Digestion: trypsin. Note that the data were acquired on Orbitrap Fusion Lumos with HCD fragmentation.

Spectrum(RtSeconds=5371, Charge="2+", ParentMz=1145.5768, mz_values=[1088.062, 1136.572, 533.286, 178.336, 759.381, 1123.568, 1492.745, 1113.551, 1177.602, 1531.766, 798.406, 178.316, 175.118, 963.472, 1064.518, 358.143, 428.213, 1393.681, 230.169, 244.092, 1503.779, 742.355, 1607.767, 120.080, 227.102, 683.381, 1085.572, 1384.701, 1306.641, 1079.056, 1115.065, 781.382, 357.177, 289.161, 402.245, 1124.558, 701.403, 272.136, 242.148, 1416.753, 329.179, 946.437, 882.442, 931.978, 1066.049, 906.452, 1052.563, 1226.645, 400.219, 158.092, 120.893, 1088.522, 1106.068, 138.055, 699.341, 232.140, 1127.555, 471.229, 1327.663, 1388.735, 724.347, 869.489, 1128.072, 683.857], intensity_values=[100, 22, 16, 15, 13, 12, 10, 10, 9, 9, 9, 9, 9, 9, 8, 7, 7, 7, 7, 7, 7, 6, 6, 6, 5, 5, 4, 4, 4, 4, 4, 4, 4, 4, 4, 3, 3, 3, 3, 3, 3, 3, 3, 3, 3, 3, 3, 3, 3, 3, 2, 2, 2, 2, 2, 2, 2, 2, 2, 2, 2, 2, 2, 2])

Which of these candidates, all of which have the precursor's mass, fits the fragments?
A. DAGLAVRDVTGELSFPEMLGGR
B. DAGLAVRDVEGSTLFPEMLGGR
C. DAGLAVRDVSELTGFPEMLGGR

Option C.

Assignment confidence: 99%
Ion assignments:
175.12,y1
232.14,y2
289.16,y3
402.25,y4
533.29,y5
759.38,y7
906.45,y8
963.47,y9
1064.52,y10
1177.60,y11
1306.64,y12
1393.68,y13
1492.75,y14
1607.77,y15
882.44,y16++
931.98,y17++
1088.06,y21++
244.09,b3
357.18,b4
428.21,b5
683.38,b7
798.41,b8
1113.55,b11
1226.65,b12
1384.70,b14
1531.77,b15
158.09,y1-NH3
272.14,y3-NH3
742.36,y7-NH3
946.44,y9-NH3
1079.06,y21-H2O++
781.38,b8-NH3
683.86,b14-H2O++
329.18,a4
400.22,a5
1503.78,a15
1136.57,p-H2O++
227.10,internal-PE
242.15,internal-AGL
358.14,internal-PEM
471.23,internal-PEML
120.08,imm(F)